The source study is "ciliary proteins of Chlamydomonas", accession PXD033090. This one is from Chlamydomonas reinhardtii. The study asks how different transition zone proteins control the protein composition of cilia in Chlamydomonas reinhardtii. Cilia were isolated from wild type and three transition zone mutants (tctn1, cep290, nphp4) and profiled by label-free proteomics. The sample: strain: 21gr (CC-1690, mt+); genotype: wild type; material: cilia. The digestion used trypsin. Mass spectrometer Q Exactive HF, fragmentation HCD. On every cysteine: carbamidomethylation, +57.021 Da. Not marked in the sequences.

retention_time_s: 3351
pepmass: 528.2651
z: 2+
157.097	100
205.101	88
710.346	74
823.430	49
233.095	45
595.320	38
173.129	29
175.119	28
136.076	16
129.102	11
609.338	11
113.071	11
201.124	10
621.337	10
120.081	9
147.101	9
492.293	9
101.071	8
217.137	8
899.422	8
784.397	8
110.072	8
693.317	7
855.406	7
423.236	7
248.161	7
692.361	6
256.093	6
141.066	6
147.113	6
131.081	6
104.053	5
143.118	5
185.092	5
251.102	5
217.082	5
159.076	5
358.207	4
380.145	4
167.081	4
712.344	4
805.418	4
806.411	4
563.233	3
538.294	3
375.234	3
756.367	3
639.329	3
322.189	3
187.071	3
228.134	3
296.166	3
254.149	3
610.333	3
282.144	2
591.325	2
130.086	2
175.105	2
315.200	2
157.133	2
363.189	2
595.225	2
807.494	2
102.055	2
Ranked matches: {"EGLM[Oxidation]SVTFR": "fairly confident"}
Theoretical neutral mass: 1054.5117 Da
Explained intensity: 11%
Bond coverage: 6 of 8
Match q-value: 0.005
Observed mass: 1054.516 Da
Interpreted peaks: 175.119 [y(1)], 322.189 [y(2)], 423.236 [y(3)], 609.338 [y(5)], 756.367 [y(6)], 187.071 [b(2)], 591.325 [y(5)-18], 296.166 [y(5)-18(2+)], 282.144 [b(3)-18], 102.055 [a(1)], 159.076 [a(2)], 104.053 [imm. M], 120.081 [imm. F]